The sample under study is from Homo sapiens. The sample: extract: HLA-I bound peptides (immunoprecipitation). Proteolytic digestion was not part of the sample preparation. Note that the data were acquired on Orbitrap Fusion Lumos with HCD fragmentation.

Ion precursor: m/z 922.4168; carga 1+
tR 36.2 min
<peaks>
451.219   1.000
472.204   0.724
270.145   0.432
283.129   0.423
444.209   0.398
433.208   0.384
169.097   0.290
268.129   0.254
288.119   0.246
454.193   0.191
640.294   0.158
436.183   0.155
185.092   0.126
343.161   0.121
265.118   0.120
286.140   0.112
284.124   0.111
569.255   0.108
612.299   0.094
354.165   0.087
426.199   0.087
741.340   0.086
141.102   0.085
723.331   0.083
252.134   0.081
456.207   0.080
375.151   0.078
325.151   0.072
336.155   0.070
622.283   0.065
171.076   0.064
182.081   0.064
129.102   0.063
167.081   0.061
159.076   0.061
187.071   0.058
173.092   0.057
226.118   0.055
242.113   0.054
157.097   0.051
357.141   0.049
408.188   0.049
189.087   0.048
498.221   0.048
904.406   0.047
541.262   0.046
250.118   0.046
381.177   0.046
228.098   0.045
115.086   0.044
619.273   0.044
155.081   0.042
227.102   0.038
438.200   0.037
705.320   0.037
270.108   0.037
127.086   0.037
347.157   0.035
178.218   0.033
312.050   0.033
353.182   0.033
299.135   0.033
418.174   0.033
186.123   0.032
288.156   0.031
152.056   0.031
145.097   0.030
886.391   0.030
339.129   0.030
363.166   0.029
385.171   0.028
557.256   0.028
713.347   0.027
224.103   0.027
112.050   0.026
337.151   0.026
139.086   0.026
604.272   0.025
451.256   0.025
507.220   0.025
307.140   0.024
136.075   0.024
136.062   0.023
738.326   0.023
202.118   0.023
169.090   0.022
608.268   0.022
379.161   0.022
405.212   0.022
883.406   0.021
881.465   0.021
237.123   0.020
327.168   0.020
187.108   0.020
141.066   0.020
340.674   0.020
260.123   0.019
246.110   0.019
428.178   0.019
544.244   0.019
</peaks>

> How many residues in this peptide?
The peptide has 9 residues.

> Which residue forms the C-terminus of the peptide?
Y = tyrosine.

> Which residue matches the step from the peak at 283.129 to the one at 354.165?
A residue mass of 71.037, that of alanine (A), matches the observed gap of 71.036.

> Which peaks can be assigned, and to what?
- y1 +Y, 182.081
- y2 +T, 283.129
- y3 +A, 354.165
- y4 +P, 451.219
- y7 +TGE, 738.326
- b2 +PS, 185.092
- b3 +T, 286.140
- b4 +G, 343.161
- b5 +E, 472.204
- b6 +P, 569.255
- b7 +A, 640.294
- b8 +T, 741.340
- y2-H2O, 265.118
- y3-H2O, 336.155
- y4-H2O, 433.208
- y6-H2O, 619.273
- b4-H2O, 325.151
- b5-H2O, 454.193
- b7-H2O, 622.283
- b8-H2O, 723.331
- a2, 157.097
- a5, 444.209
- a6, 541.262
- a7, 612.299
- a8, 713.347
- parent-H2O, 904.406
- internal-TG-H2O, 141.066
- internal-PA-CO, 141.102
- internal-AT-CO, 145.097
- internal-AT-H2O, 155.081
- internal-TG, 159.076
- internal-PA, 169.097
- internal-ST-H2O, 171.076
- internal-AT, 173.092
- internal-GE, 187.071
- internal-ST, 189.087
- internal-EP, 227.102
- internal-STG-H2O, 228.098
- internal-STG, 246.110
- internal-PAT-H2O, 252.134
- internal-TGE-H2O, 270.108
- internal-PAT, 270.145
- internal-GEP, 284.124
- internal-TGE, 288.119
- internal-STGE, 375.151
- internal-TGEP, 385.171
- Y immonium, 136.075

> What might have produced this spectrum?
PSTGEPATY
Reliability: confident, 99%
Other contenders: none close